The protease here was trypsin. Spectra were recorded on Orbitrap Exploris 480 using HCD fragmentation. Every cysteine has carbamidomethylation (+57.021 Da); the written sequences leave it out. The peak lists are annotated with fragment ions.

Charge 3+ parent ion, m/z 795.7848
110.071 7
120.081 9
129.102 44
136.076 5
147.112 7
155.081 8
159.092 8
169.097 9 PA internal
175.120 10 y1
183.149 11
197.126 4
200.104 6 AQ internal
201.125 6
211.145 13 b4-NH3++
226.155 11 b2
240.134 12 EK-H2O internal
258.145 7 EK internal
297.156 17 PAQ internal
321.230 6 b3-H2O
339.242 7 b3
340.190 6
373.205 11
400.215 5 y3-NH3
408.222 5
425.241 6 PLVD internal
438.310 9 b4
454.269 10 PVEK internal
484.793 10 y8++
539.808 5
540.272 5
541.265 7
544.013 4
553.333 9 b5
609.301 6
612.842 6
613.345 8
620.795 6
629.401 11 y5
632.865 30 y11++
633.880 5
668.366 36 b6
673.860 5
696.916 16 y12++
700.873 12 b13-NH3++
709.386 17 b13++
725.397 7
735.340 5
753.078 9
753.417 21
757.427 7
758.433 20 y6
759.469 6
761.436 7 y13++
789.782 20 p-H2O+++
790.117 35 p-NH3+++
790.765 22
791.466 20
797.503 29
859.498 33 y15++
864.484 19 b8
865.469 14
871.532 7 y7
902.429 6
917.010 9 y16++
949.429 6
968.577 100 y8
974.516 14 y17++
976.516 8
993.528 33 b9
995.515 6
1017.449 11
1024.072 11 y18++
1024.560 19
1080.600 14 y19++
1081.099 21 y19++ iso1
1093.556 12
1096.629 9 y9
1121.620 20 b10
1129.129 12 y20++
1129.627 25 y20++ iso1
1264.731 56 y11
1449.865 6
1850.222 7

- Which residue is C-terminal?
  It is arginine (R).

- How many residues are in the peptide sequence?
  Number of residues: 21.

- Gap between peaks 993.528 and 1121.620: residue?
  The gap amounts to 128.092; the matching residue is lysine (K) at residue mass 128.095.

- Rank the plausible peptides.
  {"KPLVDDPVEKPAQPIEVLLER": 0.99}

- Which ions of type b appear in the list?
  b2, b3, b4, b5, b6, b8, b9, b10 and b13.

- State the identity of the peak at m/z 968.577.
  You are looking at y8 at m/z 968.577, which corresponds to the last 8 residues (PIEVLLER), charge 1+.

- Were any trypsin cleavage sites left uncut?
  It has none.

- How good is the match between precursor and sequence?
  The calculated m/z comes out at 795.7844, for an error of +0.4 ppm.